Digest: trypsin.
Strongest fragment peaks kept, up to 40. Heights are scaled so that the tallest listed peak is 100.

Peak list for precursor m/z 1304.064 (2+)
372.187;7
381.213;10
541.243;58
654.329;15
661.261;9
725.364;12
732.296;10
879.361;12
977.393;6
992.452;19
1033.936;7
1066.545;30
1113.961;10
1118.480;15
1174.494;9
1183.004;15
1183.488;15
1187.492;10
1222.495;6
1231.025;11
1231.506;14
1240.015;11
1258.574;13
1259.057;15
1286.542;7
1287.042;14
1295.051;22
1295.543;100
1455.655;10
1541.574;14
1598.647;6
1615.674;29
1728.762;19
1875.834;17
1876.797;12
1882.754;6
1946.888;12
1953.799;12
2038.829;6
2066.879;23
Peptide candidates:
  NKEC[Carbamidomethyl]EAFIC[Carbamidomethyl]NC[Carbamidomethyl]DRNAAIC[Carbamidomethyl]FSK, confident, 98%
Modifications: carbamidomethylation on C4, carbamidomethylation on C9, carbamidomethylation on C11 and carbamidomethylation on C18
Elemental formula: C106H167N33O36S4
Calculated mass: 2606.1134 Da
Explained intensity: 84%
Protein match: Phospholipase A2 (PLA2G1B, P04054)
Neutral mass: 2606.113 Da
Fragment annotation: b3 = 372.187, y3 = 381.213, y4 = 541.243, y5 = 654.329, b5 = 661.261, y6 = 725.364, b6 = 732.296, b7 = 879.361, b16^2+ = 977.393, b8 = 992.452, b17^2+ = 1033.936, y9 = 1066.545, b18^2+ = 1113.961, y18^2+ = 1118.480, y19-NH3^2+ = 1174.494, y19^2+ = 1183.004, b19^2+ = 1187.492, b20-NH3^2+ = 1222.495, b20^2+ = 1231.025, precursor-H2O^2+ = 1295.051, precursor-NH3^2+ = 1295.543, y12 = 1455.655, b12 = 1541.574, y13-NH3 = 1598.647, y13 = 1615.674, y14 = 1728.762, y15 = 1875.834, b15 = 1882.754, y16 = 1946.888, b16 = 1953.799, b17 = 2066.879